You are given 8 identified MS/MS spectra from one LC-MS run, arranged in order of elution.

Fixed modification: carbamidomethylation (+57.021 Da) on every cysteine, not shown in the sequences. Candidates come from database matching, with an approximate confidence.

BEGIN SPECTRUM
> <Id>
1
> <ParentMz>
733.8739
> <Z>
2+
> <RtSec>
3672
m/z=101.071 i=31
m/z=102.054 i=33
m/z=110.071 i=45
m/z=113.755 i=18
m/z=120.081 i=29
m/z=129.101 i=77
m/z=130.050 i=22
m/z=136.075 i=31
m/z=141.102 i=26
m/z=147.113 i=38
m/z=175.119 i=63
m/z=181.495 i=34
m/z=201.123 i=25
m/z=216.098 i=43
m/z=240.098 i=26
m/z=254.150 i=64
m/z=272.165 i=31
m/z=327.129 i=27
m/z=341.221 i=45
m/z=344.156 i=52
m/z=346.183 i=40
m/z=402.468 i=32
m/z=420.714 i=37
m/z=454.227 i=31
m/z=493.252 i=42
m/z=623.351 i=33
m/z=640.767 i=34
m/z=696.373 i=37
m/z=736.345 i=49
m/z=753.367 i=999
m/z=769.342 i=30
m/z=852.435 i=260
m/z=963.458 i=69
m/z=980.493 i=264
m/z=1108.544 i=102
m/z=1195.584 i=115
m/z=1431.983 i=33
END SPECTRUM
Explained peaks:
y1: 175.119
y3: 346.183
y4: 493.252
y6: 753.367
y7: 852.435
y8: 980.493
y9: 1108.544
y10: 1195.584
y6-NH3: 736.345
y8-NH3: 963.458
b3-H2O: 254.150
b7-H2O: 696.373
internal LS: 201.123
internal SQ: 216.098
internal SQQ: 344.156
imm(Q): 101.071
imm(F): 120.081
imm(Y): 136.075
Leading candidate: GTLSQQVPYFNGR
Confidence: 99%

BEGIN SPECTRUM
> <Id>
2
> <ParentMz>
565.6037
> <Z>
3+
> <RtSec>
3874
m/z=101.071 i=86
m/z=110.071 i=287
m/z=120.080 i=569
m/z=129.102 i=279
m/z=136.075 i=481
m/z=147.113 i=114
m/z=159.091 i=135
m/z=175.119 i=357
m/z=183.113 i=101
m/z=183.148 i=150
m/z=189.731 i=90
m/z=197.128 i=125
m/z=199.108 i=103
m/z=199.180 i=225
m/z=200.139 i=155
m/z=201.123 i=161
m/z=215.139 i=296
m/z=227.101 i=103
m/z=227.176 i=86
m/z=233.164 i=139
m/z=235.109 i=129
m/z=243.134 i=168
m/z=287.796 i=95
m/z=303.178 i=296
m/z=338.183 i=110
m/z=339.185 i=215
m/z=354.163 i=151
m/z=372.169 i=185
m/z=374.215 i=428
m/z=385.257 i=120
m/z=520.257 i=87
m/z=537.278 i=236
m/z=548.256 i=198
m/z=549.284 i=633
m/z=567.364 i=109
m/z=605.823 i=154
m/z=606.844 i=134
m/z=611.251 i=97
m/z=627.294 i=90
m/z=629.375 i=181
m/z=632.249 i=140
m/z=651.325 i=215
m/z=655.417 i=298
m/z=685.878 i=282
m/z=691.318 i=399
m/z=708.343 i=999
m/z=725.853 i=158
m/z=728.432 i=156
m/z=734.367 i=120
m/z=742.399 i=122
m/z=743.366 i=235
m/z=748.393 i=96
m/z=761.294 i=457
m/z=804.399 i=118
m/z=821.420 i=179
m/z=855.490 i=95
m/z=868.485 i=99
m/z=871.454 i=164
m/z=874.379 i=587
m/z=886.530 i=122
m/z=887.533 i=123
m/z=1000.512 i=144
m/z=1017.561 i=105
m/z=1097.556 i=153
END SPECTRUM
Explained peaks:
y1: 175.119
y3: 303.178
y4: 374.215
y5: 537.278
y6: 651.325
y7: 708.343
y8: 821.420
b2: 235.109
b3: 372.169
b5: 632.249
b6: 761.294
b7: 874.379
y5-NH3: 520.257
y7-NH3: 691.318
y8-NH3: 804.399
internal LL-CO: 199.180
internal LL: 227.176
imm(H): 110.071
imm(Y): 136.075
Leading candidate: YAHMEELLGNYAGAR
Confidence: 99%
Probably mixed in: ELELIPEKNEDLPR, charge 3, m/z 565.64; its peaks: b2 243.134, y3 385.257, y6 743.366, y8 1000.512, y9 1097.556

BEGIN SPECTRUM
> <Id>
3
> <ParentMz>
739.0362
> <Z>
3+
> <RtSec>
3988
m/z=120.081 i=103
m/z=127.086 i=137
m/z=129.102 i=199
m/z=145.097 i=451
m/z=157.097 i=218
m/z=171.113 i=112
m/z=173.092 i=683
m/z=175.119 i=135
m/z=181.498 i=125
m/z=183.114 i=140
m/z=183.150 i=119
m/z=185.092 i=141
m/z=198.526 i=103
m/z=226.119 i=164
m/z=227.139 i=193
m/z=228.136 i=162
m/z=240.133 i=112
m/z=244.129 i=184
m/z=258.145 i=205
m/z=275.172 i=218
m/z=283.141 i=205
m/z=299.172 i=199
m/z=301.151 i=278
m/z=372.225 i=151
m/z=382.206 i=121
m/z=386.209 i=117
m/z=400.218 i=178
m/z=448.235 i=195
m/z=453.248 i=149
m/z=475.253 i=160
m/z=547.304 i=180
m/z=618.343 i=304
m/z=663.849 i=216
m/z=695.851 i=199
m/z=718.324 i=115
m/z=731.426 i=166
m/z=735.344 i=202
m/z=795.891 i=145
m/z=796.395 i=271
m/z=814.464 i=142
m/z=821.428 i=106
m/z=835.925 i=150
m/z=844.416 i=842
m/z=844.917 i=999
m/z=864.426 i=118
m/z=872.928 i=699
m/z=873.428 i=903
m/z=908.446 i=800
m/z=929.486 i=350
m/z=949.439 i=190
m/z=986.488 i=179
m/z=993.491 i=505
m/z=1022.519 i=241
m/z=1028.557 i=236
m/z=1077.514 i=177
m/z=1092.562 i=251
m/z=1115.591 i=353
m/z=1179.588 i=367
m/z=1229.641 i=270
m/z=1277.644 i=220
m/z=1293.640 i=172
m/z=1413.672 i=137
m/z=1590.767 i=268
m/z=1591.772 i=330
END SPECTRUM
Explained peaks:
y2: 275.172
y4: 475.253
y6: 735.344
y8: 949.439
y9: 1077.514
y11: 1277.644
y14: 1590.767
y14²⁺: 795.891
y15²⁺: 844.416
y16²⁺: 872.928
y17²⁺: 908.446
y19²⁺: 986.488
b2: 173.092
b3: 244.129
b4: 301.151
b5: 400.218
y1-H2O: 129.102
y2-NH3: 258.145
y3-H2O: 386.209
b3-H2O: 226.119
b4-H2O: 283.141
b5-H2O: 382.206
b6-H2O: 453.248
a2: 145.097
a5: 372.225
internal GV: 157.097
internal PS: 185.092
internal AGV: 228.136
y14²⁺+i: 796.395
y15²⁺+i: 844.917
y16²⁺+i: 873.428
y14+i: 1591.772
Leading candidate: TAAGVAGPPSESLKDVMEAEQK
Confidence: 99%
Probably mixed in: LGQSVDM(ox)IAVLCR, charge 2, m/z 739.38; its peaks: b2 171.113, y1 175.119, b3 299.172, y3 448.235, y4 547.304, y5 618.343, y6 731.426, y8 993.491, y9 1092.562, y10 1179.588

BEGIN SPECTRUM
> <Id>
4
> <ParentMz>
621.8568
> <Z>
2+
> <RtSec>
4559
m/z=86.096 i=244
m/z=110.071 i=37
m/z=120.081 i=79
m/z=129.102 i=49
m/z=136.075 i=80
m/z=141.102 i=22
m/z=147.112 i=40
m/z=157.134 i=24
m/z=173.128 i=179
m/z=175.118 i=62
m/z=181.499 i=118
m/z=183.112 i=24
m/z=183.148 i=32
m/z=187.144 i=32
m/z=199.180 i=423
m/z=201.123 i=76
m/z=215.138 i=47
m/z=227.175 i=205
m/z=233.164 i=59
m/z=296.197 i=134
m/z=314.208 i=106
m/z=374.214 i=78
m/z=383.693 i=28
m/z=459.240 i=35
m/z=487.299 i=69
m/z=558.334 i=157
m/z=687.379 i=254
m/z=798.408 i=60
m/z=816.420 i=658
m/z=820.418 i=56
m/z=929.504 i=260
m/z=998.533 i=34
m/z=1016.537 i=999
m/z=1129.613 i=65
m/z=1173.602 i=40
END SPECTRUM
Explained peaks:
y1: 175.118
y3: 374.214
y4: 487.299
y5: 558.334
y6: 687.379
y7: 816.420
y8: 929.504
y9: 1016.537
y10: 1129.613
b2: 227.175
b3: 314.208
y7-H2O: 798.408
y9-H2O: 998.533
b3-H2O: 296.197
a2: 199.180
internal LS-CO: 173.128
internal LS-H2O: 183.112
internal LS: 201.123
imm(L/I): 86.096
Leading candidate: LLSIEEAIQAR
Confidence: 99%

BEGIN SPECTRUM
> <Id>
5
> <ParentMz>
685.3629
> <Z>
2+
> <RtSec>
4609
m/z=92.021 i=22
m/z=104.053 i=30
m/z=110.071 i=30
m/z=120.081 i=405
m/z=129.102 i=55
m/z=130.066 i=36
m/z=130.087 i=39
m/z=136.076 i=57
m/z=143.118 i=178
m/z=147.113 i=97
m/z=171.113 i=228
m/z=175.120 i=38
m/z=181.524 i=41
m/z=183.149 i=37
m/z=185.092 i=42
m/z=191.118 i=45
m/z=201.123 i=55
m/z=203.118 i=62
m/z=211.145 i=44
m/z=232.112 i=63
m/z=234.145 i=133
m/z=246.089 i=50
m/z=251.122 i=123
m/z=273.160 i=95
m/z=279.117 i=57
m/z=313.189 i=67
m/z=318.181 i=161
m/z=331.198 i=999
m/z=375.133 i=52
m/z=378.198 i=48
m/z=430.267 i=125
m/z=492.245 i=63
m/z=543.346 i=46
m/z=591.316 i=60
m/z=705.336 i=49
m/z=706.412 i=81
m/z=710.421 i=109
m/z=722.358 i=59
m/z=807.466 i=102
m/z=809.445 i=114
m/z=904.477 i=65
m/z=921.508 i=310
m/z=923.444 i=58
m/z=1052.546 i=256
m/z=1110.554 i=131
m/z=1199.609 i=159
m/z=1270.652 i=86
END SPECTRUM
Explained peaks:
y1: 147.113
y2: 234.145
y3: 331.198
y4: 430.267
y5: 543.346
y6: 706.412
y7: 807.466
y8: 921.508
y9: 1052.546
y10: 1199.609
y11: 1270.652
b2: 171.113
b3: 318.181
y1-H2O: 129.102
y1-NH3: 130.087
y3-H2O: 313.189
y8-NH3: 904.477
b8-NH3: 923.444
a2: 143.118
internal PS: 185.092
internal MN: 246.089
internal FM-CO: 251.122
internal FM: 279.117
internal NTYL: 492.245
imm(M): 104.053
imm(F): 120.081
imm(Y): 136.076
Leading candidate: VAFMNTYLVPSK
Confidence: 99%

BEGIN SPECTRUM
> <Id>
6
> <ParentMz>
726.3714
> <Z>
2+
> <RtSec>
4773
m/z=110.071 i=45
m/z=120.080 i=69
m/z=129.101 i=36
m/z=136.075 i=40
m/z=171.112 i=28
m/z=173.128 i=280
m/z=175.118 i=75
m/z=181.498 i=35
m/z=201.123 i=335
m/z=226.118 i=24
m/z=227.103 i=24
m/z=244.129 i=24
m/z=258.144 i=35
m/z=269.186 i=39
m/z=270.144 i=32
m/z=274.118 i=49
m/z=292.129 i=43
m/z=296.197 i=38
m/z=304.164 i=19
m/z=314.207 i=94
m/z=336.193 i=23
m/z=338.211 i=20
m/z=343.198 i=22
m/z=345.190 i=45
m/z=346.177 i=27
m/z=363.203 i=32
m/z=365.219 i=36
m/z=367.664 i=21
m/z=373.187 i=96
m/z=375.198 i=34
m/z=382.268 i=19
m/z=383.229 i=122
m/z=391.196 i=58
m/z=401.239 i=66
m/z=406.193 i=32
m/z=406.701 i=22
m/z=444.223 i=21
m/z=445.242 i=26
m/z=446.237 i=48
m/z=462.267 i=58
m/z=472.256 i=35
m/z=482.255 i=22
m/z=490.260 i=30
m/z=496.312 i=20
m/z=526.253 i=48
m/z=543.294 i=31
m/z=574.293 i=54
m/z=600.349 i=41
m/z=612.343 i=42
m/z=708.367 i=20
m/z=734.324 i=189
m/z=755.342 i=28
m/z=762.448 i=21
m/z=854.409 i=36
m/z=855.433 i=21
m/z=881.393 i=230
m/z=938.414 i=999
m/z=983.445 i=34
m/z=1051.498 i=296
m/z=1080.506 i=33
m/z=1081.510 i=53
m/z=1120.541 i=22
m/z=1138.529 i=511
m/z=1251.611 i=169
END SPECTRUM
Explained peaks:
y1: 175.118
y2: 304.164
y3: 375.198
y4: 446.237
y5: 574.293
y6: 734.324
y6²⁺: 367.664
y7: 881.393
y8: 938.414
y9: 1051.498
y9²⁺: 526.253
y10: 1138.529
y11: 1251.611
b2: 201.123
b3: 314.207
b4: 401.239
b3-H2O: 296.197
b4-H2O: 383.229
b5-H2O: 496.312
a2: 173.128
internal LG: 171.112
internal SLG: 258.144
imm(F): 120.080
Leading candidate: SLLSLGFCQAAER
Confidence: 99%

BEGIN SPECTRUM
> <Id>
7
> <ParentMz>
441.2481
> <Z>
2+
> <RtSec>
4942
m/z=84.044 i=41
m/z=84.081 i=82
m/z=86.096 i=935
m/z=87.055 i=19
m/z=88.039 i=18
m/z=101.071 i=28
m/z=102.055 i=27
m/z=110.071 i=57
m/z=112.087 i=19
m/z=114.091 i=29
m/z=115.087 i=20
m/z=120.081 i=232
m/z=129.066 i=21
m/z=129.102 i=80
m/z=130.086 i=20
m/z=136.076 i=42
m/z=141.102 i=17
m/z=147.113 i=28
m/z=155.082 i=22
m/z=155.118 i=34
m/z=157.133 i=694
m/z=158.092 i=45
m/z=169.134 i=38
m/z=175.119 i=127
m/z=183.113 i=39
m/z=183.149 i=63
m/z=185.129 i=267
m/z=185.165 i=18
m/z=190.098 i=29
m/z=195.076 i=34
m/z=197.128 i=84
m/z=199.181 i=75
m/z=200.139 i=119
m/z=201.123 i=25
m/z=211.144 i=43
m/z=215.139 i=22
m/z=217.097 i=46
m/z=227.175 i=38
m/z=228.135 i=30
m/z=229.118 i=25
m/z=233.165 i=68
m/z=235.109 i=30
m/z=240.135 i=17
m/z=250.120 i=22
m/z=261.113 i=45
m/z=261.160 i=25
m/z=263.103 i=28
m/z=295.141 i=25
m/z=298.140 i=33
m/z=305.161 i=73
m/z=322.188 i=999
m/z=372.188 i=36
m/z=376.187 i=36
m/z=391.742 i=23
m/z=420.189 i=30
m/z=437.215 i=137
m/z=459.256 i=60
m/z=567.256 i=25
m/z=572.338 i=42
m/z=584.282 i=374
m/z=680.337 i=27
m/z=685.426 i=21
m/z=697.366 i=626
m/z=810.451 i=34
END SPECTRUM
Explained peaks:
y1: 175.119
y2: 322.188
y3: 437.215
y4: 584.282
y5: 697.366
y6: 810.451
b2: 185.129
y1-NH3: 158.092
y2-NH3: 305.161
y3-NH3: 420.189
y4-NH3: 567.256
y5-NH3: 680.337
a2: 157.133
internal LL-CO: 199.181
internal LL: 227.175
internal LF-CO: 233.165
internal FD-CO: 235.109
internal LF: 261.160
internal FD: 263.103
internal LFD: 376.187
imm(L/I): 86.096
imm(D): 88.039
imm(R-NH3): 112.087
imm(F): 120.081
Leading candidate: ALLFDFR
Confidence: 99%

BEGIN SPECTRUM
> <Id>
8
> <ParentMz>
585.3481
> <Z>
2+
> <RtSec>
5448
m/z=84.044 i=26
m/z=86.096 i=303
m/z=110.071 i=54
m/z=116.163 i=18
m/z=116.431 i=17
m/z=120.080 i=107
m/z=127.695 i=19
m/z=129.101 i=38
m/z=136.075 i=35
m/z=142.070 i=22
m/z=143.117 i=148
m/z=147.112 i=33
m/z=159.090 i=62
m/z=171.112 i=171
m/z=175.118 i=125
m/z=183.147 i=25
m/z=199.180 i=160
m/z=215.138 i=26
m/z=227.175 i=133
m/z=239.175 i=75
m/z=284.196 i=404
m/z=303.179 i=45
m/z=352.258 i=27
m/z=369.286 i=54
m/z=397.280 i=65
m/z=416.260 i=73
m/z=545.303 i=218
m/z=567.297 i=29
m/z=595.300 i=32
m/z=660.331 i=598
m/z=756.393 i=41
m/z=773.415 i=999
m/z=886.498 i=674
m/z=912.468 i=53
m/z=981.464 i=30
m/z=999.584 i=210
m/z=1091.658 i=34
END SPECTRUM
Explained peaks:
y1: 175.118
y2: 303.179
y3: 416.260
y4: 545.303
y5: 660.331
y6: 773.415
y7: 886.498
y8: 999.584
b2: 171.112
b3: 284.196
b4: 397.280
y6-NH3: 756.393
a2: 143.117
a4: 369.286
internal LL-CO: 199.180
internal LL: 227.175
imm(E-H2O): 84.044
imm(L/I): 86.096
Leading candidate: GLLLLDELQR
Confidence: 99%

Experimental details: The sample was sourced from Toxoplasma gondii ME49. The study asks how formin 1 (FRM1) in Toxoplasma gondii is positioned at the parasite apex and regulated during the switch from intracellular replication to motility. Proteins bound to beads, likely co-purifying with FRM1, were identified by mass spectrometry; this revealed a complex with a protein methyltransferase. Sample details: strain: ME49; extract: in-gel tryptic digest. Digestion of the proteins employed trypsin. The spectra were recorded on Orbitrap Eclipse.